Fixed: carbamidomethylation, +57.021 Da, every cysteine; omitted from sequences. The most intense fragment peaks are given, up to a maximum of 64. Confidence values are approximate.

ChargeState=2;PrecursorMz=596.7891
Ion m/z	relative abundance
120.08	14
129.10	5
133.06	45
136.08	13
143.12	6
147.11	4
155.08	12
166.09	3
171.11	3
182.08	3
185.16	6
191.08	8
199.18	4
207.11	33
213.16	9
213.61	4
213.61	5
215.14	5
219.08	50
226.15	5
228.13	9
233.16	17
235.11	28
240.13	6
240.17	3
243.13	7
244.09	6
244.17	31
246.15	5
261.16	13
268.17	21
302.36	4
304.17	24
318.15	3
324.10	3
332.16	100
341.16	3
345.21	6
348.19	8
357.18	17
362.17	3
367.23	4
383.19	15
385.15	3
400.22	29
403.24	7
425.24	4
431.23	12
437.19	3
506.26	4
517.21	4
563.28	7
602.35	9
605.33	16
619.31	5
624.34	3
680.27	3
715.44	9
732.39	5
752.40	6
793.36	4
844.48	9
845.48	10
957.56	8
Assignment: LNEICYPGLN
Probability correct: 99%
Lower-ranked matches: nothing close
Elemental formula: C52H81N13O17S
Mass error: +3.6 ppm
Intensity explained: 20%
Cleavages seen: 6 of 9
Neutral mass: 1191.564 Da
Order not fixed by the main ion series: L1-N2, I4-C5, P7-G8
Identified fragments: 133.06 is y_1, 136.08 is imm Y, 228.13 is b_2, 246.15 is y_2, 357.18 is b_3, 383.19 is y_4-NH3, 400.22 is y_4, 563.28 is y_5, 793.36 is b_6

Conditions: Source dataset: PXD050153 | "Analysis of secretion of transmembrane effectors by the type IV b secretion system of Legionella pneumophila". This sample is of Legionella pneumophila origin. Protease used: trypsin. The mass spectrometer used was Q Exactive, with HCD as the fragmentation method.